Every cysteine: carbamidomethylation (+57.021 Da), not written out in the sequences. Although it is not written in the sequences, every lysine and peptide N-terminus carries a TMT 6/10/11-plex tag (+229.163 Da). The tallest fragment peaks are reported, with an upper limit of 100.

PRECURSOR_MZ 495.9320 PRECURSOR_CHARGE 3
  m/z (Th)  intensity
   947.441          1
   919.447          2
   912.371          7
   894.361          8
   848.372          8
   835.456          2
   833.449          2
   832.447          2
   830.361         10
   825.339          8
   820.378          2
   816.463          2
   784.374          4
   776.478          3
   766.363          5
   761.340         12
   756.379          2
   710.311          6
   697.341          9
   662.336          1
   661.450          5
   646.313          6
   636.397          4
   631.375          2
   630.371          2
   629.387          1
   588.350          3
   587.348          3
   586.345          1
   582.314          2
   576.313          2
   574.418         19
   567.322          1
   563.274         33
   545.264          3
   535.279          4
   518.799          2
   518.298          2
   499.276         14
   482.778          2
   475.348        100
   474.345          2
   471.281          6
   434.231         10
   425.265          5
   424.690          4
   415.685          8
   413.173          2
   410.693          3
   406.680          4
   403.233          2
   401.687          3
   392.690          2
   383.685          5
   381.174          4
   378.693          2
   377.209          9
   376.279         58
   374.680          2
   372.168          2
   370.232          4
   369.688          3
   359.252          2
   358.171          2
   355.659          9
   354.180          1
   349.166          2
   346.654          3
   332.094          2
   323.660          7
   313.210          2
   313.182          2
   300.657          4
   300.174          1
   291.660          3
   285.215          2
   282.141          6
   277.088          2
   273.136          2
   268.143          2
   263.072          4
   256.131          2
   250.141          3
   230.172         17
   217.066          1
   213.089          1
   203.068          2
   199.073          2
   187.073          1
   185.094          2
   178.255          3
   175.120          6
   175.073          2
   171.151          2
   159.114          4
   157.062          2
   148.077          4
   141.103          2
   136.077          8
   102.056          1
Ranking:
#1 M[+15.9949]GEM[+15.9949]DSVVK [99%]
Error: +8.1 ppm | Protein match: Methyl-accepting chemotaxis sensory transducer (Dhaf_0283, B8G0T2) | Residues: 430-438 | Taxon: Desulfitobacterium hafniense | Precursor neutral mass: 1484.774 Da | Order not fixed by the main ion series: none
Identified fragments: 376.279 -> y1+ | 475.348 -> y2+ | 574.418 -> y3+ | 661.450 -> y4+ | 776.478 -> y5+ | 377.209 -> b1+ | 434.231 -> b2+ | 563.274 -> b3+ | 710.311 -> b4+ | 825.339 -> b5+ | 912.371 -> b6+ | 359.252 -> y1-NH3+ | 370.232 -> b2-CH4SO+ | 499.276 -> b3-CH4SO+ | 545.264 -> b3-H2O+ | 646.313 -> b4-CH4SO+ | 761.340 -> b5-CH4SO+ | 848.372 -> b6-CH4SO+ | 894.361 -> b6-H2O+ | 947.441 -> b7-CH4SO+ | 535.279 -> a3+ | 175.073 -> internal DS-CO | 187.073 -> internal GE | 203.068 -> internal DS | 263.072 -> internal M[+15.9949]D | 277.088 -> internal EM[+15.9949] | 102.056 -> immonium E | 230.172 -> tag ion

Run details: The specimen is from Desulfitobacterium hafniense DCB-2. Conditions of this sample: strain: DCB-2; material: cells; extract: OFF-Gel peptide fraction; fraction: 01. Digestion enzyme: trypsin. Instrument = Orbitrap Fusion Lumos; fragmentation = HCD.